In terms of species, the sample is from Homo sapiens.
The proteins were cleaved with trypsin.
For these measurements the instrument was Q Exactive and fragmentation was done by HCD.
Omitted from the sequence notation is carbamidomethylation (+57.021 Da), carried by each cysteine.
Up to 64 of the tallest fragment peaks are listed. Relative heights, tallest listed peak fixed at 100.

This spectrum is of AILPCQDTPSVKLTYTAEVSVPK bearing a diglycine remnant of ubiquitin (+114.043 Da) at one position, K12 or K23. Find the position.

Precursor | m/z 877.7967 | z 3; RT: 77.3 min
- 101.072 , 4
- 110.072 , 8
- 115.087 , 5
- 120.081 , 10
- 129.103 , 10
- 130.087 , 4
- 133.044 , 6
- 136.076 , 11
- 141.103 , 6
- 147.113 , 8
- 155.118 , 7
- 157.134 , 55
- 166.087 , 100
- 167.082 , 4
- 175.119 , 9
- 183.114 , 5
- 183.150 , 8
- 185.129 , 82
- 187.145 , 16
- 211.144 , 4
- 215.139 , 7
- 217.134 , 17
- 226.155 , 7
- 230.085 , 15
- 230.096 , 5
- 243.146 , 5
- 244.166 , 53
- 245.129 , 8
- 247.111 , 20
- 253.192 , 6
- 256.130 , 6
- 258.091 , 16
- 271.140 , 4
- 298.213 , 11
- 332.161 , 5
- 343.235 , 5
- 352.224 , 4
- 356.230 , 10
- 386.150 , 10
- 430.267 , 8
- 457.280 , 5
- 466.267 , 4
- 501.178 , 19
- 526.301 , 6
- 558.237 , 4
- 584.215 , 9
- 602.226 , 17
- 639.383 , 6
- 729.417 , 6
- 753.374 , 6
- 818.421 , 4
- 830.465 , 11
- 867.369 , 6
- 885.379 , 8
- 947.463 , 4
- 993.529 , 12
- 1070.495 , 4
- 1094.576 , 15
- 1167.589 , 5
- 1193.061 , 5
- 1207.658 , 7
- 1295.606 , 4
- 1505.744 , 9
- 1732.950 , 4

The site turns out to be K12: AILPCQDTPSVK[+114.0429]LTYTAEVSVPK. Judged by y2 at 244.166, y9 at 993.529 and y10 at 1094.576, the fit is to K12 and not to K23.

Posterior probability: 99%
Peaks accounted for: 147.11 y1, 244.17 y2, 343.24 y3, 430.27 y4, 729.42 y7, 830.47 y8, 993.53 y9, 1094.58 y10, 1207.66 y11, 1732.95 y15, 1167.59 y20 2+, 185.13 b2, 298.21 b3, 129.10 y1-H2O, 130.09 y1-NH3, 226.16 y2-H2O, 157.13 a2, 386.15 int(PCQ), 457.28 int(K[+114.0429]LT), 501.18 int(PCQD), 526.30 int(PSVK[+114.0429]), 602.23 int(PCQDT), 639.38 int(PSVK[+114.0429]L), 101.07 Q immonium, 133.04 C(cam) immonium, 136.08 Y immonium